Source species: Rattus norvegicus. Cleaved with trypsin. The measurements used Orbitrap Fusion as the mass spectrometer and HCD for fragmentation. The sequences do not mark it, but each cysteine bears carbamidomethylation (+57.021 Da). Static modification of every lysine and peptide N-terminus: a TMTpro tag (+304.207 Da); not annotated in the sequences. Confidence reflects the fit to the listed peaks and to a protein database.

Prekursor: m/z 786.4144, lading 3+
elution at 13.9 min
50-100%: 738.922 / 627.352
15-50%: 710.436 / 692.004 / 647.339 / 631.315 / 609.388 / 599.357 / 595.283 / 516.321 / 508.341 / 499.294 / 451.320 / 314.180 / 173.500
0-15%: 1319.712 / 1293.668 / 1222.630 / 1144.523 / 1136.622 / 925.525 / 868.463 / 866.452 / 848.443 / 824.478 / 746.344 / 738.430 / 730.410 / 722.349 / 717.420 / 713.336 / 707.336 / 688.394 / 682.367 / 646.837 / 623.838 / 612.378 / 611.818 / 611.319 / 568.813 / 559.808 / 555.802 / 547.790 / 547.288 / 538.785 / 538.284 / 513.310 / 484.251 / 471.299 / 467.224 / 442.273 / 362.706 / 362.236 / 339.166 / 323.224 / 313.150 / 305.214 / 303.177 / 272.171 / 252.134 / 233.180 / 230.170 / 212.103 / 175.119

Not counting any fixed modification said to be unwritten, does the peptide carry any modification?
The answer is no.

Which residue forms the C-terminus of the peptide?
Lysine (K)

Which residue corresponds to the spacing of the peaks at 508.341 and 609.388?
A difference of 101.047 is observed; it matches threonine (T), residue mass 101.048.

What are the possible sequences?
1. GHQPPGSQQPNTNTTGK - 0.90

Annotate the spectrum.
627.35 → b3
499.29 → b2
609.39 → y3
508.34 → y2
599.36 → a3
595.28 → internal-PPGSQQ
314.18 → b3(2+)
710.44 → y4
451.32 → y1
305.21 → tag ion
1136.62 → y8
471.30 → a2
362.71 → b4(2+)
212.10 → internal-PN
362.24 → b1
467.22 → internal-PPGSQ
538.28 → b8-H2O(2+)
824.48 → y5
252.13 → internal-PPG
623.84 → y9-H2O(2+)
925.53 → y6
339.17 → internal-PPGS
313.15 → internal-PNT
547.79 → b8(2+)+i
568.81 → y8(2+)
559.81 → y8-H2O(2+)
547.29 → b8(2+)
611.32 → b9(2+)